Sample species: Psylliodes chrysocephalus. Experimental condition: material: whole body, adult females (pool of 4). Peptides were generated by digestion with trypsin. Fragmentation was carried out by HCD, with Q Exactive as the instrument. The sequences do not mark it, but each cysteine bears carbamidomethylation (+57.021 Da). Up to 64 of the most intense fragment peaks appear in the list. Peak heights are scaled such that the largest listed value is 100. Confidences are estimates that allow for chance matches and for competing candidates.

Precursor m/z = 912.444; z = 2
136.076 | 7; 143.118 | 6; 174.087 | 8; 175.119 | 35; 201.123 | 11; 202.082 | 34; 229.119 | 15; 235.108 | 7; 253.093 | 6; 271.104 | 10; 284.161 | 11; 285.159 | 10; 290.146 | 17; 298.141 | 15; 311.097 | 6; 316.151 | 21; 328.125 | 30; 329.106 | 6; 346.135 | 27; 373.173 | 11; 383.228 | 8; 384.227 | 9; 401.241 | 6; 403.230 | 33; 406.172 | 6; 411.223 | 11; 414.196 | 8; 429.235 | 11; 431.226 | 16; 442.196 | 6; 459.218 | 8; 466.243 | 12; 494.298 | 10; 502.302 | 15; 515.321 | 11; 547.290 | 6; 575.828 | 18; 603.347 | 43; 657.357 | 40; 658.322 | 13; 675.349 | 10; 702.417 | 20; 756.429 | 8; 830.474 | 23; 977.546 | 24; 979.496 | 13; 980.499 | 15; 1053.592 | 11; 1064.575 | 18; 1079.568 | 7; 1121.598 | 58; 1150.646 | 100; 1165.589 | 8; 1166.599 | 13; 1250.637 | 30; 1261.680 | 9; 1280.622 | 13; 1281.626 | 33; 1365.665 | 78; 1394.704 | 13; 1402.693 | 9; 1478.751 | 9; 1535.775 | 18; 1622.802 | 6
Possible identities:
1. NSSGIDEGSFQVTVLDR | 99%
Chemical formula: C76H122N22O30 | Calculated monoisotopic mass: 1822.8697 Da | Matched intensity: 56% | Precursor neutral mass: 1822.873 Da | Stretches of unproven order: N1-S2
Explained peaks:
* 174.087 = a2
* 175.119 = y1
* 201.123 = internal VT
* 202.082 = b2
* 229.119 = internal ID
* 235.108 = internal SF
* 271.104 = b3-H2O
* 290.146 = y2
* 328.125 = b4-H2O
* 329.106 = b4-NH3
* 346.135 = b4
* 373.173 = internal SGID
* 403.230 = y3
* 429.235 = internal TVLD
* 431.226 = a5
* 442.196 = b5-NH3
* 459.218 = b5
* 502.302 = y4
* 603.347 = y5
* 702.417 = y6
* 830.474 = y7
* 977.546 = y8
* 1064.575 = y9
* 1121.598 = y10
* 1250.637 = y11
* 1365.665 = y12
* 1478.751 = y13
* 1535.775 = y14
* 1622.802 = y15